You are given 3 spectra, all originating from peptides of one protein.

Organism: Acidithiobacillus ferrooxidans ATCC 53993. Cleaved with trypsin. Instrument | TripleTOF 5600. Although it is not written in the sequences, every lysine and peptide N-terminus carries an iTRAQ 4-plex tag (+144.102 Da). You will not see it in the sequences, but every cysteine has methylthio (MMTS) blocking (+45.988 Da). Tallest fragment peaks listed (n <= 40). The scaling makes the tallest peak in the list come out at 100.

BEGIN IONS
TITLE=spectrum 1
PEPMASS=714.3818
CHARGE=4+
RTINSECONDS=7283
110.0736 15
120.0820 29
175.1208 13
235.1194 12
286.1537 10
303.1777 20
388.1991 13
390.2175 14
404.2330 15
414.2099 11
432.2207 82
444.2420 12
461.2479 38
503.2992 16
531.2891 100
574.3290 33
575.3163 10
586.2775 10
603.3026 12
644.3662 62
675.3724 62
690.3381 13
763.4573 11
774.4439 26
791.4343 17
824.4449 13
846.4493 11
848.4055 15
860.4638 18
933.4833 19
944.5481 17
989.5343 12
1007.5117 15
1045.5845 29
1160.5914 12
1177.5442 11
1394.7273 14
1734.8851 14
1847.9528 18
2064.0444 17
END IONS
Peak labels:
ion	m/z
y1	175.1208
y4	461.2479
y5	574.3290
y6	675.3724
y7	774.4439
y9	944.5481
y10	1045.5845
y13	1394.7273
y15²⁺	824.4449
y19	2064.0444
b2	303.1777
b3	432.2207
b4	531.2891
b5	644.3662
b6	791.4343
b8	1007.5117
y2-NH3	286.1537
b3-H2O	414.2099
b7-H2O	860.4638
a3	404.2330
internal PH	235.1194
immonium H	110.0736
immonium F	120.0820
Proposed peptide: GTEVIFSELSPRPHDTGLVTLASQR, very strong

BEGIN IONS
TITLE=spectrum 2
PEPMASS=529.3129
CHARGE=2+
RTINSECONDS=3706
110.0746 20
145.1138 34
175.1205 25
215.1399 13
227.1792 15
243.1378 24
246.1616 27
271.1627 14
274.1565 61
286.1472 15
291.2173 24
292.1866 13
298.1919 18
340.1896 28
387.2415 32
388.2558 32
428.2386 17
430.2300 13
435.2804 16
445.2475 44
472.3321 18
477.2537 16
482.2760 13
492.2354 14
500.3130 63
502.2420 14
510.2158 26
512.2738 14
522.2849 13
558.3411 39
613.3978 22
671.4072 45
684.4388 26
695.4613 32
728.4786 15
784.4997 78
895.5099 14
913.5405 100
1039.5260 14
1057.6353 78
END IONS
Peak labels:
ion	m/z
y1	175.1205
y4	445.2475
y5	558.3411
y6	671.4072
y7	784.4997
b1	274.1565
b2	387.2415
b3	500.3130
b4	613.3978
b5	684.4388
y2-NH3	286.1472
y5-NH3²⁺	271.1627
a1	246.1616
a3	472.3321
Proposed peptide: ELLIAAQR, strong

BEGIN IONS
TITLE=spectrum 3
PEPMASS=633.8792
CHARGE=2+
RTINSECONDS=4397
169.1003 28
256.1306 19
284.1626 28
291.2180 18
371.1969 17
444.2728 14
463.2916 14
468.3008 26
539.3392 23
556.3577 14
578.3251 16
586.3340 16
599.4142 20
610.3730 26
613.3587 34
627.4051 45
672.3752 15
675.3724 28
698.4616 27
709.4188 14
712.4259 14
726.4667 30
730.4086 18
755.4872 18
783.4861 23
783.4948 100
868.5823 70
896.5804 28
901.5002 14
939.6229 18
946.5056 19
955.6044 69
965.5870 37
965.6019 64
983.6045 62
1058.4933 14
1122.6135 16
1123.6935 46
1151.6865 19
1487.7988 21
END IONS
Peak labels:
ion	m/z
y3	284.1626
y4	371.1969
b4	556.3577
b5	627.4051
b6	726.4667
b7	783.4948
b8	896.5804
b9	983.6045
b11	1151.6865
b3-NH3	468.3008
b4-NH3	539.3392
b5-NH3	610.3730
b9-H2O	965.6019
a5	599.4142
a8	868.5823
internal SPA	256.1306
Proposed peptide: RIAAAVGISPAP, very strong

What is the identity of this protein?
Formate-dependent phosphoribosylglycinamide formyltransferase (purT, A0A2W1K090).

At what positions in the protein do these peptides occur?
ELLIAAQR (25-32), GTEVIFSELSPRPHDTGLVTLASQR (272-296), RIAAAVGISPAP (383-394).

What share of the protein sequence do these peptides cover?
45 of 394 residues, which is 11%.